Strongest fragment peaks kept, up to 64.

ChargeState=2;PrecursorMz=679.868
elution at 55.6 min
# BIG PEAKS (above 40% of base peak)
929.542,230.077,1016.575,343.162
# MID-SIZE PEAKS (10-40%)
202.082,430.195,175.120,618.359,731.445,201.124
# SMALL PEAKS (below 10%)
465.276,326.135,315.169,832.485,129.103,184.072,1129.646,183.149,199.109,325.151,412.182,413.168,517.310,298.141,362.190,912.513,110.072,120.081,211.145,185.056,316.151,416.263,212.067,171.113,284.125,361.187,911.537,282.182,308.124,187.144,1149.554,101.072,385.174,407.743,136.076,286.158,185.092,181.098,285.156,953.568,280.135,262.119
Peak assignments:
175.120 y1 +R
416.263 y3 +LQ
517.310 y4 +T
618.359 y5 +T
731.445 y6 +L
832.485 y7 +T
929.542 y8 +P
465.276 y8^2
1016.575 y9 +S
230.077 b2 +ND
343.162 b3 +L
430.195 b4 +S
407.743 y7-18^2
911.537 y8-18
912.513 y8-17
212.067 b2-18
325.151 b3-18
326.135 b3-17
412.182 b4-18
413.168 b4-17
202.082 a2
315.169 a3
171.113 int PT-28
181.098 int PT-18
185.092 int SP
199.109 int PT
201.124 int LS
298.141 int DLS-18
316.151 int DLS
101.072 Q immonium
Proposed peptide: NDLSPTLTTLQR, probability 99%
Mods: none | Molecular formula: C57H99N17O21 | Calculated mass: 1357.7201 Da | Explained intensity: 86% | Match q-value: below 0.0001 | Protein match: Transcriptional regulator, XRE family (Pden_4870, A1BBN6) | Residues: 63-74 | Observed mass: 1357.721 Da | Order not shown by the fragments: N1-D2, L10-Q11

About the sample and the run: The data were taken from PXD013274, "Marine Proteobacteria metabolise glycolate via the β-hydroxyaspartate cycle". Organism of origin: Paracoccus denitrificans PD1222. Experimental condition: strain: PD1222; material: cells; time: mid-exponential phase; extract: SDS lysate, tryptic peptides (SP3). Digest: trypsin. The mass spectrometer used for acquisition was Q Exactive.